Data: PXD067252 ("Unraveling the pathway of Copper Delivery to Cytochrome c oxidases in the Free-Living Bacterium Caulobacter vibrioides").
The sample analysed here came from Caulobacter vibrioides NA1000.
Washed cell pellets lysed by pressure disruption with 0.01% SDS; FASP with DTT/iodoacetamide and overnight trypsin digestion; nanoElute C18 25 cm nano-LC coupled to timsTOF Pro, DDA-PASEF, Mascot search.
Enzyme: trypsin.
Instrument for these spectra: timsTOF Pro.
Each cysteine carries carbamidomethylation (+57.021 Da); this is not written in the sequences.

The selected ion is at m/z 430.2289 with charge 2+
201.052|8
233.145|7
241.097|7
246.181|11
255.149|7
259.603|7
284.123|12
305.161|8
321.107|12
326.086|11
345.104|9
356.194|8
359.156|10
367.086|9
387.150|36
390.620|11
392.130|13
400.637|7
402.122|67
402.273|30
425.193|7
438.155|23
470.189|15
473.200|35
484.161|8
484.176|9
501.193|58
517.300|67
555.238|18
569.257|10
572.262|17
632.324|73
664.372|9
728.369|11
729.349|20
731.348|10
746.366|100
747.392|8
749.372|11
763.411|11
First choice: INDDGVVK
Estimated confidence: confident
Modifications: none | Chemical formula: C36H62N10O14 | Calculated mass: 858.4447 Da | Error: -1.7 ppm | Bond coverage: 5 of 7 | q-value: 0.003 | Precursor neutral mass: 858.443 Da | Order not shown by the fragments: G5-V6, V7-K8
Marked peaks: 246.181 = y2, 345.104 = internal-NDD, 387.150 = internal-DDGV, 402.273 = y4, 517.300 = y5, 632.324 = y6, 728.369 = y7-H2O, 729.349 = y7-NH3, 746.366 = y7